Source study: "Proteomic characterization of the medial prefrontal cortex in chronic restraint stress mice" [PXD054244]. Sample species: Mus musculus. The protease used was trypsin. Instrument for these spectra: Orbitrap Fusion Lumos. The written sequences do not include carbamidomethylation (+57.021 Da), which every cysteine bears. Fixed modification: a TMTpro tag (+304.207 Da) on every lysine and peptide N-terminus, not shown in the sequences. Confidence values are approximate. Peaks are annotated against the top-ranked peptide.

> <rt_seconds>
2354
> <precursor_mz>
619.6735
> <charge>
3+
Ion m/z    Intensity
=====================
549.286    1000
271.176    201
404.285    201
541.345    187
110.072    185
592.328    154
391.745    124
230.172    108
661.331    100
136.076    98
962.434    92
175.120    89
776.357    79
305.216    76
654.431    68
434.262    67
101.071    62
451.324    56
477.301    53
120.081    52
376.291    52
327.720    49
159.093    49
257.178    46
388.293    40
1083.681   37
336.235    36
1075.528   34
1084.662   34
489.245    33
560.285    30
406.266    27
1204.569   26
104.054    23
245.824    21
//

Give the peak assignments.
175.120 [y1], 489.245 [y4], 560.285 [y5], 661.331 [y6], 776.357 [y7], 962.434 [y8], 1075.528 [y9], 404.285 [b1], 541.345 [b2], 271.176 [b2 2+], 654.431 [b3], 327.720 [b3 2+], 391.745 [b4 2+], 376.291 [a1], 101.071 [immonium Q], 110.072 [immonium H], 159.093 [immonium W], 305.216 [whole tag]

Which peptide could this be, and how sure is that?
- VHLQLWDTAGQER (prob. 99%)

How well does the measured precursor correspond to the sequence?
The calculated m/z is 619.6695, so the error is +6.5 ppm.

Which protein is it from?
Ras-related protein Rab-27B (Rab27b, Q99P58), residues 68 to 80.

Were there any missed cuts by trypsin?
No missed cleavages.

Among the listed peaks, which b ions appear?
b1, b2, b3 and b4.